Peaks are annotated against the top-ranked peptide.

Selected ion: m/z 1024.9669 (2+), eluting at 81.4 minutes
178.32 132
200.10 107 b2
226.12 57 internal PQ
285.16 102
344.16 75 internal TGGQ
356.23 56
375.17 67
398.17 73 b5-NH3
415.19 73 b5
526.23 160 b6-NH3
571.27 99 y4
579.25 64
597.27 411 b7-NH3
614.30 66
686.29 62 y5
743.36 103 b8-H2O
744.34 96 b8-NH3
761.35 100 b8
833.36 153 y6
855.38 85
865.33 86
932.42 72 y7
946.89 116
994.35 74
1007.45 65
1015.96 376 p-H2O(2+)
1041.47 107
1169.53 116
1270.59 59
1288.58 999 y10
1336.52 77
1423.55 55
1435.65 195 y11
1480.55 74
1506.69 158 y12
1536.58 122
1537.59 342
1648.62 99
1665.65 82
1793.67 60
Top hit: QATGGQAFPQMVFDHWQT
Certainty: confident
Formula: C92H129N25O27S
Calculated monoisotopic mass: 2047.9210 Da
Precursor mass error: -0.9 ppm
Bond coverage: 9 of 17
Neutral mass: 2047.919 Da
Cleavage: one end was not made by the enzyme
Order not shown by the fragments: Q1-A2, T3-G5, P9-M11, H15-T18

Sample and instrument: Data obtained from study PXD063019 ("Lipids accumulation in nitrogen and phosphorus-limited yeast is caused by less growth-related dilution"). Species listed for the study: Yarrowia lipolytica and Rhodotorula toruloides. Sample details: strain: IFO0880; material: cells; method: label-free data-dependent acquisition, Orbitrap Fusion Lumos. Protein digestion was performed with trypsin. Fragmentation used: HCD.